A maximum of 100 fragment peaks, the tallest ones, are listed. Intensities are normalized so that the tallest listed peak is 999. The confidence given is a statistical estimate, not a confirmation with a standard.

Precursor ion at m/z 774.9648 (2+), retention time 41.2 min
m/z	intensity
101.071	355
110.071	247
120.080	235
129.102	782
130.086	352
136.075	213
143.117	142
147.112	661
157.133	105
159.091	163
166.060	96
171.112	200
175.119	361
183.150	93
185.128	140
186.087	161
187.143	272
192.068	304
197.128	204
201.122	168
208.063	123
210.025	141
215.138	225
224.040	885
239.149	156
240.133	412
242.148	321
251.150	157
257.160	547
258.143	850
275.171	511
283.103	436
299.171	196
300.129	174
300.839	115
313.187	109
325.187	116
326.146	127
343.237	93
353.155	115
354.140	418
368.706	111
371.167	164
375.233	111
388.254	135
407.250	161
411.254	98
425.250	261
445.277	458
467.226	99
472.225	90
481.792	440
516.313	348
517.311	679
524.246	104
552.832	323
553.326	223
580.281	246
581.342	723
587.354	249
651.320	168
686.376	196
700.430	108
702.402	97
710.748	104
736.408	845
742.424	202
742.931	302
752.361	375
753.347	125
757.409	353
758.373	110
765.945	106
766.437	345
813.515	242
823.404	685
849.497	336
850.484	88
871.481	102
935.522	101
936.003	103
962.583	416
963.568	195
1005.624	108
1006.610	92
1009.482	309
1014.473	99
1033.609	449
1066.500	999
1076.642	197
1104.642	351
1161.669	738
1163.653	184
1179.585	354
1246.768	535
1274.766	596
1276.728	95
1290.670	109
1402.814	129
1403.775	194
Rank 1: IHRLTDILAAGLQK
How sure: 99%
Modifications: none
Formula: C69H121N21O19
Calculated mass: 1547.9148 Da
Precursor error: +0.2 ppm
Share of listed intensity explained: 56%
Bonds covered: 10 of 13
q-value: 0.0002
Order taken from the database: I1-H2, L4-D6
Peak annotations: immonium Q = 101.071 | immonium H = 110.071 | y(1)-18 = 129.102 | y(1)-17 = 130.086 | GL-28 internal = 143.117 | y(1) = 147.112 | LA-28 internal = 157.133 | GL internal = 171.112 | LA internal = 185.128 | LT-28 internal = 187.143 | LT-18 internal = 197.128 | LT internal = 215.138 | LQ internal = 242.148 | b(2) = 251.150 | y(2)-18 = 257.160 | y(2)-17 = 258.143 | y(2) = 275.171 | GLQ internal = 299.171 | LAAG internal = 313.187 | y(3) = 388.254 | b(3) = 407.250 | b(7)^2+ = 425.250 | y(4) = 445.277 | b(8)^2+ = 481.792 | y(5) = 516.313 | b(9)^2+ = 517.311 | b(10)^2+ = 552.832 | b(11)^2+ = 581.342 | y(6) = 587.354 | y(7) = 700.430 | b(6) = 736.408 | precursor-18^2+ = 765.945 | precursor-17^2+ = 766.437 | y(8) = 813.515 | b(7) = 849.497 | b(8) = 962.583 | a(9) = 1005.624 | b(9) = 1033.609 | b(10) = 1104.642 | b(11) = 1161.669 | a(12) = 1246.768 | b(12) = 1274.766 | b(13) = 1402.814
Another precursor seems to contribute: QGNALGWATAGGSGFR (2+), giving y(1) = 175.119 | b(2) = 186.087 | b(3) = 300.129 | b(4) = 371.167 | y(6) = 580.281 | y(7) = 651.320 | y(9) = 823.404 | y(10) = 1009.482 | y(11) = 1066.500 | y(12) = 1179.585

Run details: Protease: trypsin. Instrument | Q Exactive HF.